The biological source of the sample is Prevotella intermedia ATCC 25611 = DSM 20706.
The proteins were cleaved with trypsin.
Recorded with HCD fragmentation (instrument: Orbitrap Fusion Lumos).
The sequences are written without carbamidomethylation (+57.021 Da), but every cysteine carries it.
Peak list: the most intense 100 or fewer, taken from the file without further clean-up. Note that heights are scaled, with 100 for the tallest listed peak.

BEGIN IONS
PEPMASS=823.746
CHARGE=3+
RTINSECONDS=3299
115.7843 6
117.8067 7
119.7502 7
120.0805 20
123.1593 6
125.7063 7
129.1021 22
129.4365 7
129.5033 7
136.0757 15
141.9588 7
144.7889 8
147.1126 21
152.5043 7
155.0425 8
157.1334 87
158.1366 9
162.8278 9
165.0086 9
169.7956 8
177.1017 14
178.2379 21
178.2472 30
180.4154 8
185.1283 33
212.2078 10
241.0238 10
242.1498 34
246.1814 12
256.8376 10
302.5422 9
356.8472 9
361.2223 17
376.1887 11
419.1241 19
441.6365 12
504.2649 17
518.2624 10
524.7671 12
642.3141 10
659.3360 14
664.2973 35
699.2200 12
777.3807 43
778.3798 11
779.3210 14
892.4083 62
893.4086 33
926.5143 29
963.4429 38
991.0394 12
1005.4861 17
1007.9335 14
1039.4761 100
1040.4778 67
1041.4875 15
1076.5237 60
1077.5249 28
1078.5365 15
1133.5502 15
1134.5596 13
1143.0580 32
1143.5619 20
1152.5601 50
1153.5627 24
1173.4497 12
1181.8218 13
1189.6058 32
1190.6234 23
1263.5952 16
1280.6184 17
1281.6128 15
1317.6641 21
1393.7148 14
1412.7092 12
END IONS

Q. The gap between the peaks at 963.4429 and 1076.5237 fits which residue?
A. The step is 113.0808; leucine or isoleucine (L/I) has residue mass 113.0841 and matches it.

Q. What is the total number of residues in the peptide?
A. 21 residues in total.

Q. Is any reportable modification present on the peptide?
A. Modifications to report: none.

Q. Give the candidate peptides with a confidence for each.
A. AIGFESDKDILQIFDLCEEVK [99%]

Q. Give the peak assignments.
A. 120.0805: F immonium, 129.1021: y1-H2O+, 147.1126: y1+, 157.1334: a2+, 158.1366: a2+ M+1, 185.1283: b2+, 242.1498: b3+, 246.1814: y2+, 376.1887: internal IFD, 419.1241: internal CEE, 504.2649: y4+, 518.2624: b5+, 659.3360: b12++, 664.2973: y5+, 777.3807: y6+, 778.3798: y6+ M+1, 892.4083: y7+, 893.4086: y7+ M+1, 963.4429: b9+, 1039.4761: y8+, 1040.4778: y8+ M+1, 1041.4875: y8+ M+2, 1076.5237: b10+, 1077.5249: b10+ M+1, 1078.5365: b10+ M+2, 1143.0580: y19++, 1143.5619: y19++ M+1, 1152.5601: y9+, 1153.5627: y9+ M+1, 1189.6058: b11+, 1263.5952: y10-NH3+, 1280.6184: y10+, 1281.6128: y10+ M+1, 1317.6641: b12+, 1393.7148: y11+

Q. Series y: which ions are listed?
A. y1, y2, y4, y5, y6, y7, y8, y9, y10, y11 and y19.

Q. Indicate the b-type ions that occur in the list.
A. b2, b3, b5, b9, b10, b11 and b12.

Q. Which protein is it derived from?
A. DNA-directed RNA polymerase (rpoB, K4LMZ7), residues 195 to 215.